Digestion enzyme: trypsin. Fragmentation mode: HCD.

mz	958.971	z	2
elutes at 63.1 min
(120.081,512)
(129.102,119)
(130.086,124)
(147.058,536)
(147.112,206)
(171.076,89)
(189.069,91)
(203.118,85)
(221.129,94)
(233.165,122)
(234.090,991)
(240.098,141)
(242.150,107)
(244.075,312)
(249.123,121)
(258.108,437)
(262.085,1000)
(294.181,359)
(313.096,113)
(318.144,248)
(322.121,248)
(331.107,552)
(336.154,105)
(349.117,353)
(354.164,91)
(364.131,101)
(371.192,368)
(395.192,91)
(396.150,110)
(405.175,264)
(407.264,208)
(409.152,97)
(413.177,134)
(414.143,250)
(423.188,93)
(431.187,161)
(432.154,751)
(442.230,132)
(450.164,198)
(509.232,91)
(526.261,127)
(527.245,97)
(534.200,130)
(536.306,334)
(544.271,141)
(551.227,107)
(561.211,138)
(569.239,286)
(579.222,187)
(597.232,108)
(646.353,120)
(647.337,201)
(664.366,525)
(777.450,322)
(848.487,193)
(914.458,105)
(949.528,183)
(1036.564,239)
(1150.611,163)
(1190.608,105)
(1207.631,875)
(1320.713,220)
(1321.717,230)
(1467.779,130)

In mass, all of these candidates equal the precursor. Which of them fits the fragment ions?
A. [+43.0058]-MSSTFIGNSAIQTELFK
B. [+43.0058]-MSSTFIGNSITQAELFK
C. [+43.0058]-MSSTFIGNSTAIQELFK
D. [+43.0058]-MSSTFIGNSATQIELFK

Final answer: C, [+43.0058]-MSSTFIGNSTAIQELFK.

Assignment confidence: 99%
Matched peaks: 147.112 -> y1 | 294.181 -> y2 | 407.264 -> y3 | 536.306 -> y4 | 664.366 -> y5 | 777.450 -> y6 | 848.487 -> y7 | 949.528 -> y8 | 1036.564 -> y9 | 1150.611 -> y10 | 1207.631 -> y11 | 1320.713 -> y12 | 1467.779 -> y13 | 262.085 -> b2 | 349.117 -> b3 | 450.164 -> b4 | 597.232 -> b5 | 129.102 -> y1-H2O | 130.086 -> y1-NH3 | 646.353 -> y5-H2O | 647.337 -> y5-NH3 | 1190.608 -> y11-NH3 | 244.075 -> b2-H2O | 331.107 -> b3-H2O | 432.154 -> b4-H2O | 579.222 -> b5-H2O | 147.058 -> a1 | 234.090 -> a2 | 569.239 -> a5 | 221.129 -> internal-TF-CO | 240.098 -> internal-QE-H2O | 242.150 -> internal-IQ | 249.123 -> internal-TF | 258.108 -> internal-QE | 318.144 -> internal-STF-H2O | 336.154 -> internal-STF | 371.192 -> internal-IQE | 423.188 -> internal-SSTF | 442.230 -> internal-AIQE | 120.081 -> F immonium | 1321.717 -> y12 M+1